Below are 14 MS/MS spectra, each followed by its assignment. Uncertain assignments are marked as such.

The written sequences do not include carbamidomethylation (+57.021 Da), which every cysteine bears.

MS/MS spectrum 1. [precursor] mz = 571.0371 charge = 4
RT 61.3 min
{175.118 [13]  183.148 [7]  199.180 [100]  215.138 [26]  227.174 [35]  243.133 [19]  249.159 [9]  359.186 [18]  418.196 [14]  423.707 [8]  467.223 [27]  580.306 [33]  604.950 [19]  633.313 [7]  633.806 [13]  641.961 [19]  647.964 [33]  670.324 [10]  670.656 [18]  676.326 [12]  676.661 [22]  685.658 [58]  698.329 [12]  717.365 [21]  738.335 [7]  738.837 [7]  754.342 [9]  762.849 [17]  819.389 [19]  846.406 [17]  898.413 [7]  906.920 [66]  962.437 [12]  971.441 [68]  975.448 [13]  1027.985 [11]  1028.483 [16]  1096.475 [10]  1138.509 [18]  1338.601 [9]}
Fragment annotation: none made
Matches: unidentified

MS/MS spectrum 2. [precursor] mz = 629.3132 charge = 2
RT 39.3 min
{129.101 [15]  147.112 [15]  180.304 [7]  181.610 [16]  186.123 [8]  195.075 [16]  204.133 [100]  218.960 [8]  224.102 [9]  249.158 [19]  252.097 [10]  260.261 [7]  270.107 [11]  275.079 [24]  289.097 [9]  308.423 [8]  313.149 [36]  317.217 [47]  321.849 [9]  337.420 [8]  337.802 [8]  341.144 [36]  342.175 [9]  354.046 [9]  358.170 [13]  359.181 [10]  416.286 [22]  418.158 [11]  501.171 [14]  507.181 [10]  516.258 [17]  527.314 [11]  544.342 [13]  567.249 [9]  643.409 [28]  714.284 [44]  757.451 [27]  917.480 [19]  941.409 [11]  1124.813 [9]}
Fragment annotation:
mz,ion
129.101,y1-H2O+
147.112,y1+
186.123,y2-H2O+
195.075,b2-H2O+
204.133,y2+
252.097,b3-H2O+
270.107,b3+
275.079,int. CN
289.097,int. GAC
313.149,a4+
317.217,y3+
341.144,b4+
342.175,int. NVQ
416.286,y4+
501.171,b5+
527.314,y5-NH3+
544.342,y5+
643.409,y6+
714.284,b7+
757.451,y7+
917.480,y8+
941.409,b9+
Matches:
1. (pyro)-ETGACNVQVIGK (75%)

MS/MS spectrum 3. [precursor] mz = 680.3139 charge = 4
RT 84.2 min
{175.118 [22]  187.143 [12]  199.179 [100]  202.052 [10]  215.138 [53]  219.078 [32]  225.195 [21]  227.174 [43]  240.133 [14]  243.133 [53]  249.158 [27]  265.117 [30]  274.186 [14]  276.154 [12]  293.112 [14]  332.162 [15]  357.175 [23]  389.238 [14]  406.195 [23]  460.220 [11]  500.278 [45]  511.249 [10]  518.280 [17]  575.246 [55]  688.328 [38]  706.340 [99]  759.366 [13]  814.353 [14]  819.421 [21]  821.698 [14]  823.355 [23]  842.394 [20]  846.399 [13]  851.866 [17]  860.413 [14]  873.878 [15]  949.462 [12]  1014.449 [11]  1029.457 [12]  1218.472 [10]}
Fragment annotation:
mz,ion
187.143,int. TL-CO
215.138,int. TL
219.078,b2+
243.133,int. EI
276.154,y2+
332.162,b3+
357.175,int. LQD
389.238,y3+
460.220,b4+
511.249,b5-CH4SO+
518.280,y4+
575.246,b5+
688.328,b6+
706.340,y6+
759.366,b7+
819.421,y7+
860.413,b8+
Matches:
1. AM(ox)LQDIATLTGGTVISEEIGMELEK, carrying an iron(III) ion in place of three protons (+52.911 Da) at an undetermined site (90%)

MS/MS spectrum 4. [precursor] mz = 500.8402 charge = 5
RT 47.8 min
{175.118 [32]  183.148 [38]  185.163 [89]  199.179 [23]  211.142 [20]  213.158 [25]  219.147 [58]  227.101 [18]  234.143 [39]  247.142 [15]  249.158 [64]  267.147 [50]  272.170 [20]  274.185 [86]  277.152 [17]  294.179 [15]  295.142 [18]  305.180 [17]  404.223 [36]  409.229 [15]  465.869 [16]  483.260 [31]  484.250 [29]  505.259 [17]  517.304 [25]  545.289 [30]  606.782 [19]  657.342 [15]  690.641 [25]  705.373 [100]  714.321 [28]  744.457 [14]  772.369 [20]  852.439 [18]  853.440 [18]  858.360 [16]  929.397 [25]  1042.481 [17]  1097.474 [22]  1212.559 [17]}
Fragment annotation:
mz,ion
175.118,y1+
219.147,a2+
247.142,b2+
272.170,y2+
409.229,y3+
606.782,y10++
657.342,y5+
690.641,y17+++
714.321,y18+++
772.369,y6+
1212.559,y10+
Matches:
1. FVIACGSRPYHPT(fo)DVDFTHPR (35%)

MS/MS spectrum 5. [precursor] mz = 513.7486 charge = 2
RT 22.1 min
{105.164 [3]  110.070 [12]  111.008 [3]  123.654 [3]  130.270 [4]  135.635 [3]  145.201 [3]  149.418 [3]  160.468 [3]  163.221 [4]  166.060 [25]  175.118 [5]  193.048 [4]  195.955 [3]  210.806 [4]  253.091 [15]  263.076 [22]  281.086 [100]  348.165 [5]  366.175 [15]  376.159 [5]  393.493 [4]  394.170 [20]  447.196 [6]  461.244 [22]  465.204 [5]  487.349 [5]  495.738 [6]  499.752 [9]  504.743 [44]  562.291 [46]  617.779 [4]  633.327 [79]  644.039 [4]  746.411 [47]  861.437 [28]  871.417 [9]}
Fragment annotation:
mz,ion
110.070,Imm-H
166.060,b1+
175.118,y1+
253.091,a2+
263.076,b2-H2O+
281.086,b2+
366.175,a3+
376.159,b3-H2O+
394.170,b3+
447.196,b4-H2O+
461.244,y5+
465.204,b4+
504.743,parent-H2O++
562.291,y6+
633.327,y7+
746.411,y8+
861.437,y9+
Matches:
1. (fo)-HDIATGATGR (90%)
Order not fixed by the main ion series: G6-G9

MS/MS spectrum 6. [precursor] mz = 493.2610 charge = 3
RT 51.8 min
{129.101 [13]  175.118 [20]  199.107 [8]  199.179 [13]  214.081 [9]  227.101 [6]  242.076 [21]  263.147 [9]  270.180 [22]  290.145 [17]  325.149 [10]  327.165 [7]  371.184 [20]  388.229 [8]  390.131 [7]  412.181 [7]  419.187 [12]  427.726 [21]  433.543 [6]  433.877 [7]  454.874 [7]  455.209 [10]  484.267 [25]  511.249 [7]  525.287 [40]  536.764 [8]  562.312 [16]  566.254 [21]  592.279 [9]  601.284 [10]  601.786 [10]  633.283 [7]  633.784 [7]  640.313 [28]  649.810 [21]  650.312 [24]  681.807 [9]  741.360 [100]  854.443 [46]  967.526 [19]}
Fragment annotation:
mz,ion
175.118,y1+
214.081,a3+
242.076,b3+
263.147,y4++
270.180,int. LGV
371.184,y6++
388.229,y3+
412.181,b5+
427.726,y7++
484.267,y8++
511.249,b6+
525.287,y4+
562.312,y10++
640.313,y5+
741.360,y6+
854.443,y7+
967.526,y8+
Matches:
1. D(-h2o)SGLGVLITDHNVR (45%)
2. DS(-h2o)GLGVLITDHNVR (40%)
These differ only in where the modification sits.

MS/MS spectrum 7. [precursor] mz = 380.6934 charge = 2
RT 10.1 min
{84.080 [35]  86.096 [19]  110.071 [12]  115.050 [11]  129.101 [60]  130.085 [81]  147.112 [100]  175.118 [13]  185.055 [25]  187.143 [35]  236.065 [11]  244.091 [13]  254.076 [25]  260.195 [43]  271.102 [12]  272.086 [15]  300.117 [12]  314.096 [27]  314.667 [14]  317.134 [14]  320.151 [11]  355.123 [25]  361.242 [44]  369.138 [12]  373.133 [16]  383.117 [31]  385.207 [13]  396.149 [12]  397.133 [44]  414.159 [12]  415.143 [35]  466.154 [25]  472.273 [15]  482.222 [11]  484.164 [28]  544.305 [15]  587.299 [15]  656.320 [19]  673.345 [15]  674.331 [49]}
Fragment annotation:
mz,ion
84.080,Imm-K-NH3
86.096,Imm-L/I
129.101,y1-H2O+
130.085,y1-NH3+
147.112,y1+
185.055,b2-NH3+
260.195,y2+
271.102,b3-H2O+
272.086,b3-NH3+
300.117,int. SE(-h2o)T
361.242,y3+
383.117,b4-NH3+
414.159,int. NSE(-h2o)T
472.273,y4+
484.164,b5-NH3+
656.320,y6-NH3+
673.345,y6+
Matches:
1. SNSE(-h2o)TIK (70%)
2. SNS(-h2o)ETIK (10%)
These differ only in where the modification sits.

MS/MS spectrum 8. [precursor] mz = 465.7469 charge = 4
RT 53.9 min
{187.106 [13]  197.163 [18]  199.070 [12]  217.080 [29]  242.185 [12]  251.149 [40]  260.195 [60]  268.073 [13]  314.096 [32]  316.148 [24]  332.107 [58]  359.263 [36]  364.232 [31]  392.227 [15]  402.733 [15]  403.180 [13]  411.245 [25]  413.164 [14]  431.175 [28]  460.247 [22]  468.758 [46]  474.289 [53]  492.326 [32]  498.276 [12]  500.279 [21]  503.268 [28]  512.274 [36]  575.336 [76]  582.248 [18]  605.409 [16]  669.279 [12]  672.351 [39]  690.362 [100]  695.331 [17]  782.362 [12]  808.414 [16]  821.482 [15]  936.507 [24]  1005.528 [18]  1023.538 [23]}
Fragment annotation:
mz,ion
199.070,int. TD-H2O
217.080,int. TD
242.185,b2+
251.149,int. IH
260.195,y2+
314.096,int. TDD-H2O
316.148,int. TDV
332.107,int. TDD
359.263,y3+
364.232,int. IIH
402.733,b7-NH3++
411.245,b7++
431.175,int. DTDV
460.247,b8-NH3++
468.758,b8++
474.289,y4+
492.326,b4+
503.268,b9-H2O++
512.274,b9++
575.336,y5+
605.409,b5+
672.351,y6-H2O+
690.362,y6+
821.482,b7+
936.507,b8+
1005.528,b9-H2O+
1023.538,b9+
Matches:
1. KIIHLTDDSFDTDVLK (99%)
Order not fixed by the main ion series: K1-I2, I3-H4, T6-D7, L15-K16

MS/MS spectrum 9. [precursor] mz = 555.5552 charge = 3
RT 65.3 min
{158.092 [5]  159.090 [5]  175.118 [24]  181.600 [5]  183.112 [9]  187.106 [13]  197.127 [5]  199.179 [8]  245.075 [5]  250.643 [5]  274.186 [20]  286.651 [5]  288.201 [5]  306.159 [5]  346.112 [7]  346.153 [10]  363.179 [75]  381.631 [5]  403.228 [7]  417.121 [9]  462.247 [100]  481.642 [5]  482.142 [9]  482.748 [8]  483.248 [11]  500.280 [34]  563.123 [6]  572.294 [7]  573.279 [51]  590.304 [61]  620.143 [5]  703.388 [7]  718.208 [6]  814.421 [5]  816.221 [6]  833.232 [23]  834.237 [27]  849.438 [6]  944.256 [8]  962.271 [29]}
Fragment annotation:
mz,ion
158.092,y1-NH3+
175.118,y1+
245.075,int. DE
306.159,y2+
346.153,y3-NH3+
363.179,y3+
462.247,y4+
573.279,y5-NH3+
590.304,y5+
703.388,y6+
718.208,b6+
814.421,y7-H2O+
833.232,b7+
944.256,b8-H2O+
962.271,b8+
Matches:
1. DVFM(ox)GVDELQVGMR plus an iron(III) ion in place of three protons (+52.911 Da), site not determined (90%)

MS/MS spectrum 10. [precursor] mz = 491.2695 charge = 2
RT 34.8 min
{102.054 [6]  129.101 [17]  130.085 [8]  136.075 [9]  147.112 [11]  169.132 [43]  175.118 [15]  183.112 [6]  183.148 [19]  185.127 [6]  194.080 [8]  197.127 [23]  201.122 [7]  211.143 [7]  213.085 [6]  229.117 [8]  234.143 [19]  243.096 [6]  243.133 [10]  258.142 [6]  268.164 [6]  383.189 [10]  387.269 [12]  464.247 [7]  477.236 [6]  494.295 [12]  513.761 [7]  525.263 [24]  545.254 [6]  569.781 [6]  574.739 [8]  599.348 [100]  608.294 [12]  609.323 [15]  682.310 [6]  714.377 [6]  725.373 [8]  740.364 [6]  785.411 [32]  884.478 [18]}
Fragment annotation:
mz,ion
169.132,a2+
175.118,y1+
197.127,b2+
201.122,int. DL-CO
213.085,int. DP
229.117,int. DL
268.164,b3+
383.189,b4+
387.269,y3+
599.348,y5+
714.377,y6+
785.411,y7+
884.478,y8+
Matches:
1. PVADPDLVR (99%)
Order not fixed by the main ion series: P5-D6, L7-V8

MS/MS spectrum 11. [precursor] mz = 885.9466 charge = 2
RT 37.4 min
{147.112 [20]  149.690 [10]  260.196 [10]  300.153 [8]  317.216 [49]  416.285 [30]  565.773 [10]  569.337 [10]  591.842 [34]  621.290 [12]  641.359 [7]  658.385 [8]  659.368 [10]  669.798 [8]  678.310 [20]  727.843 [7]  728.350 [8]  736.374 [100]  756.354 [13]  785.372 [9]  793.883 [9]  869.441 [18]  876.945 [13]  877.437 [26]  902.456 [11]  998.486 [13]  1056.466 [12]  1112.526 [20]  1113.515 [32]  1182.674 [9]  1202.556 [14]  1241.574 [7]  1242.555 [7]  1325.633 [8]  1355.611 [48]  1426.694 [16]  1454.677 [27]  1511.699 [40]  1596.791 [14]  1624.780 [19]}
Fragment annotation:
mz,ion
147.112,y1+
260.196,y2+
300.153,b3+
317.216,y3+
416.285,y4+
569.337,b5+
621.290,b11++
641.359,y6-NH3+
658.385,y6+
669.798,b12-NH3++
678.310,b12++
727.843,b13++
728.350,b13++ isotope
736.374,y13++
756.354,b14++
785.372,y14-NH3++
793.883,y14++
869.441,b8+
876.945,parent-H2O++
877.437,parent-NH3++
902.456,y8+
998.486,b9+
1113.515,b10+
1202.556,y11+
1241.574,b11+
1355.611,b12+
1454.677,b13+
1511.699,b14+
1596.791,a15+
1624.780,b15+
Matches:
1. LADLRGQN(deam)EDQNVGIK (80%)
2. LADLRGQ(deam)NEDQNVGIK (20%)
These differ only in where the modification sits.

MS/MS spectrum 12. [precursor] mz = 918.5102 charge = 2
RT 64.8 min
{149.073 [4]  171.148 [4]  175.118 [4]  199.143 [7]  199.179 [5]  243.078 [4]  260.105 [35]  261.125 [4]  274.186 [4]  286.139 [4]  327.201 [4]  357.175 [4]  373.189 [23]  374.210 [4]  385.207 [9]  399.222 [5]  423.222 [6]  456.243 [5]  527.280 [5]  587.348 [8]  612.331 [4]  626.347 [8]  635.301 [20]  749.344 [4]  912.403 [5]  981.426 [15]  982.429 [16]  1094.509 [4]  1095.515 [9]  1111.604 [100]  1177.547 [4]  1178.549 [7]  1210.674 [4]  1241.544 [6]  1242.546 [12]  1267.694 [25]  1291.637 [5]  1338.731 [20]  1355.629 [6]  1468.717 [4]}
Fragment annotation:
mz,ion
171.148,a2+
175.118,y1+
199.143,b2+
274.186,y2+
286.139,int. VAD
357.175,int. QIN(deam)
385.207,b4+
399.222,int. VADI
587.348,y5+
626.347,b7+
1111.604,y10+
1210.674,y11+
1267.694,y12+
1338.731,y13+
Matches:
1. VVADIAGVPAQIN(deam)IAEVR (55%)
2. VVADIAGVPAQ(deam)INIAEVR (40%)
These differ only in where the modification sits.

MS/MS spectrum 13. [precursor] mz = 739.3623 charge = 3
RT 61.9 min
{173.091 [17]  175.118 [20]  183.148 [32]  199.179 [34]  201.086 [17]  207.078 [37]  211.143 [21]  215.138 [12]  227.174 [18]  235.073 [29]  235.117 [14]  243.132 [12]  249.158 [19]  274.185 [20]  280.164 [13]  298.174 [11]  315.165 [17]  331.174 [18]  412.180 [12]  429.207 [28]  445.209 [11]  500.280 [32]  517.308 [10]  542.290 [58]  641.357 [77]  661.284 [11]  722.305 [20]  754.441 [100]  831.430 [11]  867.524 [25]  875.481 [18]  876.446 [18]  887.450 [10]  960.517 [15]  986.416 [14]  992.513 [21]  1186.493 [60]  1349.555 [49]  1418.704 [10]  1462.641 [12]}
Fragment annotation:
mz,ion
173.091,a2+
199.179,int. II-CO
201.086,b2+
227.174,int. II
235.117,int. PH
315.165,y3+
412.180,y4-NH3+
429.207,y4+
542.290,y5+
641.357,y6+
754.441,y7+
867.524,y8+
876.446,y16++
1186.493,b11+
1349.555,b12+
1418.704,y13+
1462.641,b13+
Matches:
1. AEYTPHVDTGDYIIVLNAD(-h2o)K (85%)
Order not fixed by the main ion series: A1-E2, Y3-T4, P5-V7, D8-D11, A18-K20

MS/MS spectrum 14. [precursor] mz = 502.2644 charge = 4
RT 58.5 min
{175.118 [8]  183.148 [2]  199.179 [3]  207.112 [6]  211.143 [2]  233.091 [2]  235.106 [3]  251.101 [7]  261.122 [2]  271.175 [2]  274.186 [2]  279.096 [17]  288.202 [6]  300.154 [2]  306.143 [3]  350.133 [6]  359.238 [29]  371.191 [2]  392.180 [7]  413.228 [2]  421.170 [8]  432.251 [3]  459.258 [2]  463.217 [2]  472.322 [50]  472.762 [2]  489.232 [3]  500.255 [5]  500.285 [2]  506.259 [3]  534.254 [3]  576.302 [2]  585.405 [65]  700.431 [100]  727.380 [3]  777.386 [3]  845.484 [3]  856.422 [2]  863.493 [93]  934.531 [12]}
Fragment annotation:
mz,ion
175.118,y1+
413.228,y3+
500.255,y4+
727.380,y6+
856.422,y7+
Matches:
1. GT(-h2o)LLVHADLTFENLSHTR (15%)
2. GTLLVHADLT(-h2o)FENLSHTR (10%)
3. GTLLVHAD(-h2o)LTFENLSHTR (10%)
These differ only in where the modification sits.

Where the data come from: Proteolysis was carried out with trypsin. Fragment spectra were generated by HCD and measured on Orbitrap Fusion Lumos.